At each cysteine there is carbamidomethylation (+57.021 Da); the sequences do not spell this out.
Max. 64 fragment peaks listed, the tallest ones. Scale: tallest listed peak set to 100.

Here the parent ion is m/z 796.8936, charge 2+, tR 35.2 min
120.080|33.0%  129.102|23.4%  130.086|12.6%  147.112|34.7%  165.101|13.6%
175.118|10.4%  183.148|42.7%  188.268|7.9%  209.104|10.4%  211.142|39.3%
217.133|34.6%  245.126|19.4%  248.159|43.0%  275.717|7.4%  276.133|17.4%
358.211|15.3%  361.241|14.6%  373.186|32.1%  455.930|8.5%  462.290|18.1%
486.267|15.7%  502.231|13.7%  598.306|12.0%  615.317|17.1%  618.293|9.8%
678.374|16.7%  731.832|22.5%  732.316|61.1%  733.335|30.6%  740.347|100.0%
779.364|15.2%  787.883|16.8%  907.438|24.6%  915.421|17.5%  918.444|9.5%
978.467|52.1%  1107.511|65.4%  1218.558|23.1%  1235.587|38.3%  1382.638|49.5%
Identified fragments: 740.35: y13 2+ | 1107.51: y10 | 978.47: y9 | 1382.64: y12 | 248.16: y2 | 183.15: a2 | 211.14: b2 | 1235.59: y11 | 147.11: y1 | 217.13: int. PF-CO | 120.08: imm. F | 373.19: int. PFQ | 907.44: y8 | 129.10: y1-H2O | 1218.56: y11-NH3 | 731.83: y13-NH3 2+ | 245.13: int. PF | 462.29: y4 | 915.42: b8 | 276.13: int. FQ | 615.32: b5 | 787.88: precursor-H2O 2+ | 678.37: y6 | 486.27: b4 | 358.21: b3 | 361.24: y3 | 502.23: int. PFQE | 130.09: y1-NH3 | 618.29: y11 2+
Rank 1: LPFQEANDSETLTK
Confidence: secure
Other contenders: -
Formula: C69H109N17O26
Theoretical neutral mass: 1591.7730 Da
Explained intensity: 82%
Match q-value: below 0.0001
From protein: SNF-related serine/threonine-protein kinase (CELE_ZK524.4, G5EFV2)
Protein positions: 223-236
Organism: Caenorhabditis elegans
Observed mass: 1591.773 Da
Order taken from the database: N7-D8, S9-E10

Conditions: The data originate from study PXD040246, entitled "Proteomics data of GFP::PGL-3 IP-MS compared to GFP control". The sample was taken from Caenorhabditis elegans. Sample conditions: material: embryos; treatment: heat stress (26 °C); extract: GFP-Trap immunoprecipitation. Cleaved with trypsin. MS instrument: Orbitrap Exploris 480 | fragmentation: HCD.